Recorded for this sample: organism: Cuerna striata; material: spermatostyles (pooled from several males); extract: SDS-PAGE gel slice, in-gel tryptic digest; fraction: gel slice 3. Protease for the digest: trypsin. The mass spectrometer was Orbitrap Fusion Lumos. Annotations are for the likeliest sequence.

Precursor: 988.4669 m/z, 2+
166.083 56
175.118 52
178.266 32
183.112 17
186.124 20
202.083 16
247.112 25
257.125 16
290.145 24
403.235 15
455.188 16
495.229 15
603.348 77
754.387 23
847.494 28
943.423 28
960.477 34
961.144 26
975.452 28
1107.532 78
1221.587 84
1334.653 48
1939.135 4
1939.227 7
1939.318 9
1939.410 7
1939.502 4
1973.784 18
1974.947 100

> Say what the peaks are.
- 175.118: y1 +R
- 290.145: y2 +D
- 403.235: y3 +I
- 603.348: y5 +SL
- 960.477: y8 +QND
- 1107.532: y9 +F
- 1221.587: y10 +N
- 1334.653: y11 +L
- 247.112: b2 +VM(+15.99)
- 495.229: b4 +FT
- 183.112: b2-CH4SO

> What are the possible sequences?
VM(+15.99)FTM(+15.99)LNFQNDSLIDR [99%]